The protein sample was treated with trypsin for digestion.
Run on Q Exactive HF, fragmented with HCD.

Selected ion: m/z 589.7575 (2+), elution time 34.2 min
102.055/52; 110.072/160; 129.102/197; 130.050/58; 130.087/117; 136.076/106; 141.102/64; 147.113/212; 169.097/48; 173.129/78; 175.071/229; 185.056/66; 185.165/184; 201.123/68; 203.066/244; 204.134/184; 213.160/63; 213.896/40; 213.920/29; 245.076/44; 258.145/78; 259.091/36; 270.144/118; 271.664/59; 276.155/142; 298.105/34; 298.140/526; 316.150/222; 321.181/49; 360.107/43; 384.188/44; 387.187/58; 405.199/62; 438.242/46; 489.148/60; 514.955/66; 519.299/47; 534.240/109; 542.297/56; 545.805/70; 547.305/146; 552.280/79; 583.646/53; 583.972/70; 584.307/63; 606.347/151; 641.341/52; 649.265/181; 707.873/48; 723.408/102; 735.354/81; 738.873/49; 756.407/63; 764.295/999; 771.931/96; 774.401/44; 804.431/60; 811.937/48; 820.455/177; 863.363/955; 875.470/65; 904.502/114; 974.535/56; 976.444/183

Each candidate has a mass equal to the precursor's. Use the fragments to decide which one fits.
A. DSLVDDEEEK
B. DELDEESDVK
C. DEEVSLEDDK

A - DSLVDDEEEK. b and y ion matches: 10 for A, 2 for B and 2 for C.

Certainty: high
Fragment ions:
147.11 y1+
276.16 y2+
405.20 y3+
534.24 y4+
649.27 y5+
764.30 y6+
863.36 y7+
976.44 y8+
203.07 b2+
316.15 b3+
129.10 y1-H2O+
130.09 y1-NH3+
258.15 y2-H2O+
387.19 y3-H2O+
185.06 b2-H2O+
298.14 b3-H2O+
175.07 a2+
173.13 SL-CO internal
185.17 LV-CO internal
201.12 SL internal
213.16 LV internal
245.08 DE internal
259.09 EE internal
360.11 DDE internal
489.15 DDEE internal
102.06 imm. E